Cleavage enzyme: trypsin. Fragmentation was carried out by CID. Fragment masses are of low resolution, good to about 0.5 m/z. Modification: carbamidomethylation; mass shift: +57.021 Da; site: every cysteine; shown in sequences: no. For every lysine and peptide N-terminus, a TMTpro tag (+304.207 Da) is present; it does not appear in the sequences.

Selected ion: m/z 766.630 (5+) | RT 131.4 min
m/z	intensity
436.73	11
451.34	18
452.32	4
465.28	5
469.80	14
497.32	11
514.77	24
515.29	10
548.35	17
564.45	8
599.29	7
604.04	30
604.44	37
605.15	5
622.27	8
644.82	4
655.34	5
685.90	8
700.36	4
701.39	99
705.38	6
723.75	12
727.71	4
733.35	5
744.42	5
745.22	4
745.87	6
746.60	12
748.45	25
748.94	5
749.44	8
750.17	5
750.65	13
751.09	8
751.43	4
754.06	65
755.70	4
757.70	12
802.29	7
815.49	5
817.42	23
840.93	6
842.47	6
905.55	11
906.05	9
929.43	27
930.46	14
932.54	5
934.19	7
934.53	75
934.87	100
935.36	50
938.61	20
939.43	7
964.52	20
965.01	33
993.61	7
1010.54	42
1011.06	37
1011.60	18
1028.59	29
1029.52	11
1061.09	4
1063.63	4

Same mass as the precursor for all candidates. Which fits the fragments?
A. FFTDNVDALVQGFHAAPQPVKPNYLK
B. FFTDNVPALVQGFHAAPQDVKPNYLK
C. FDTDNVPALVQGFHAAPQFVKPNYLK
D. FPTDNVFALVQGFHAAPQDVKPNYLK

Choice B (FFTDNVPALVQGFHAAPQDVKPNYLK).

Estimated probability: 0.99
Identified fragments: y20 3+ at 934.87, b16 2+ at 1010.54, b6 at 1028.59, b5 at 929.43, y5 at 938.61, y1 at 451.34, y5 2+ at 469.80, b5 M+1 at 930.46, y10 2+ at 905.55, b6 M+1 at 1029.52, y2 at 564.45, b2 at 599.29, b4 at 815.49, b3 at 700.36